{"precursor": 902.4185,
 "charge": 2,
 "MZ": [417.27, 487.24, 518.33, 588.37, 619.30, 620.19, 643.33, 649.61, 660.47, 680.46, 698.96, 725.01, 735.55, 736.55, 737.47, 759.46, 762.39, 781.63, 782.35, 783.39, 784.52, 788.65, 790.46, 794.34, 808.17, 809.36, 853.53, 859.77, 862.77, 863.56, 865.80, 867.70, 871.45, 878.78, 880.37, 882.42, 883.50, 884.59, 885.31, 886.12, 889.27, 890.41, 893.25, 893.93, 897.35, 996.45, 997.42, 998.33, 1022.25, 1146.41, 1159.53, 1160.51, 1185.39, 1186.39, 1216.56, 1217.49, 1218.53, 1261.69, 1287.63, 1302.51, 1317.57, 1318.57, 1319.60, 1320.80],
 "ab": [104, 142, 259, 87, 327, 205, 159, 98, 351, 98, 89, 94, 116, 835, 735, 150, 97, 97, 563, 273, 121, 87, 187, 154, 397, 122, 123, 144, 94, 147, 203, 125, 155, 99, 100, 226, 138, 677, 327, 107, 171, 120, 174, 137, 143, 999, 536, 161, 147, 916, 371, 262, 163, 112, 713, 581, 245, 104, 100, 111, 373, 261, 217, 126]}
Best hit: LDEETGYVDYTTLER [0.99]
Modifications: none
Cleavages seen: 9 of 14
Source protein: Serine hydroxymethyltransferase (KP509_03G092000, A0A8T2VDI4)
Position in protein: 213-227
Peak annotations:
ion	m/z
y3 +LER	417.27
y4 +T	518.33
y5 +T	619.30
y6 +Y	782.35
y7 +D	897.35
y8 +V	996.45
y9 +Y	1159.53
y10 +G	1216.56
y11 +T	1317.57
b4	487.24
b7 +TGY	808.17
b9 +VD	1022.25
b10 +Y	1185.39
y7-NH3	880.37
b8-H2O	889.27
precursor-H2O++	893.25
y6 isotope	783.39
b7 isotope	809.36
b8-H2O isotope	890.41
y8 isotope	997.42
y9 isotope	1160.51
b10 isotope	1186.39
y10 isotope	1217.49
y11 isotope	1318.57

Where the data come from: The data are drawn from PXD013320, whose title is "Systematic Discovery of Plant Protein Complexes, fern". Species: Ceratopteris richardii. The sample: run type: fraction series; material: frond extract; extract: native extract, size exclusion chromatography. The proteins had been digested by trypsin. Source instrument: Orbitrap Fusion. MS2 resolution: low (0.5 m/z tolerance).